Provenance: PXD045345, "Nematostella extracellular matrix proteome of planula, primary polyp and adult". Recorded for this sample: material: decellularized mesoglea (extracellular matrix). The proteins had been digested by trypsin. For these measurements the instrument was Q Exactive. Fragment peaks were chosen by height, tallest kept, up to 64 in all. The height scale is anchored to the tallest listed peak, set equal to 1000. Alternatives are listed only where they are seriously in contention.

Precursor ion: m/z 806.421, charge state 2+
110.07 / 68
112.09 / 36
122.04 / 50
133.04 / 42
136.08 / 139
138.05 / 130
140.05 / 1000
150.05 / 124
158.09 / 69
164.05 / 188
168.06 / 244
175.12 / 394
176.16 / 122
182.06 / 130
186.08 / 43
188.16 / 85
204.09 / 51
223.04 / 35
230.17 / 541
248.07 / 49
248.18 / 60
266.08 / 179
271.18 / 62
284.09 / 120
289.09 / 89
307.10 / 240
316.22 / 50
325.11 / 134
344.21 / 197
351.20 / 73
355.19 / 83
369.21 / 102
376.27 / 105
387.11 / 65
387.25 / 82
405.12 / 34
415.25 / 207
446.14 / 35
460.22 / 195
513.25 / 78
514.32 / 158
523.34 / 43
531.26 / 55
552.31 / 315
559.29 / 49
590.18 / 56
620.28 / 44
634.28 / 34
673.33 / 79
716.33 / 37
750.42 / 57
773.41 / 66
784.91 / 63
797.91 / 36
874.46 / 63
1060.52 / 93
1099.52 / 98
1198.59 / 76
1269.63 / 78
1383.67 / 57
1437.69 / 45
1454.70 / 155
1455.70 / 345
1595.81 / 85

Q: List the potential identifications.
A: (+229.16)-NAVC(+57.02)VTADYTLR
Probability correct: 0.99

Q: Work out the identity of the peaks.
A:
imm R-NH3	112.09
imm C(cam)	133.04
imm Y	136.08
y1-NH3	158.09
y1	175.12
cleaved tag	230.17
y2-NH3	271.18
a1	316.22
b1	344.21
a2	387.25
b2	415.25
internal VC(+57.02)VT	460.22
b3	514.32
y4	552.31
b5	773.41
prec-NH3²⁺	797.91
b6	874.46
b8	1060.52

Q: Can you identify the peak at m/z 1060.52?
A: The peak at m/z 1060.52 is assigned to b8, which represents the first 8 residues (NAVCVTAD), charge 1+.

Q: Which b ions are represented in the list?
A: b1, b2, b3, b5, b6 and b8.

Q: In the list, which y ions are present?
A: y1 and y4.